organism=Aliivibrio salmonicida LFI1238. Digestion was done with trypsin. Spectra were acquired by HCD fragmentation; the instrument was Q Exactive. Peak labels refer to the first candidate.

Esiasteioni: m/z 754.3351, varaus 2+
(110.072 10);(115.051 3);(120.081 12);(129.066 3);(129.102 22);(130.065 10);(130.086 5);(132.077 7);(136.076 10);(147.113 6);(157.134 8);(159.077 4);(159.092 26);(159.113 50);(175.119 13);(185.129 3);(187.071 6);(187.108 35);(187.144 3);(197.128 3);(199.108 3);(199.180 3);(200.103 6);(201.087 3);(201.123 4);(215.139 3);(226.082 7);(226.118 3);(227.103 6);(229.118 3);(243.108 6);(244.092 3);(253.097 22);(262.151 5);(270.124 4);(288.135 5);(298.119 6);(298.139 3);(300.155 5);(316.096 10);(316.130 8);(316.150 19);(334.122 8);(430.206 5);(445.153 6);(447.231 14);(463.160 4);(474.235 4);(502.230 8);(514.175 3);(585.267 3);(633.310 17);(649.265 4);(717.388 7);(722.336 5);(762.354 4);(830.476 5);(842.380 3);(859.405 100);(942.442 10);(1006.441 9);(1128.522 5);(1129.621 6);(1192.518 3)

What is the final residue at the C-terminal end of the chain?
Arginine (R).

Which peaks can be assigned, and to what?
y1 +R 175.12 | y2 +S 262.15 | y4 +GQ 447.23 | y5 +W 633.31 | y6 +E 762.35 | y7 +P 859.41 | y7++ 430.21 | y8 +M[Oxidation] 1006.44 | y9 +W 1192.52 | b2 +SV 187.11 | b3 +E 316.15 | b4 +W 502.23 | b5 +M[Oxidation] 649.27 | y7-NH3 842.38 | y8-CH4SO 942.44 | y9-CH4SO 1128.52 | b3-H2O 298.14 | b5-CH4SO 585.27 | a2 159.11 | a4 474.24 | prec-CH4SO++ 722.34 | internal PE-CO 199.11 | internal VE-CO 201.12 | internal PE 227.10 | internal VE 229.12 | internal EW-CO 288.14 | internal EW-H2O 298.12 | internal EW 316.13 | internal WM[Oxidation] 334.12 | imm(W) 159.09

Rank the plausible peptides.
1. SVEWM[Oxidation]PEWGQSR [0.99]

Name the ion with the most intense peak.
m/z 859.405 is y7: the last 7 residues (PEWGQSR), charge 1+.

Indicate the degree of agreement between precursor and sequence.
Using the theoretical m/z of 754.3354, one obtains an error of -0.3 ppm.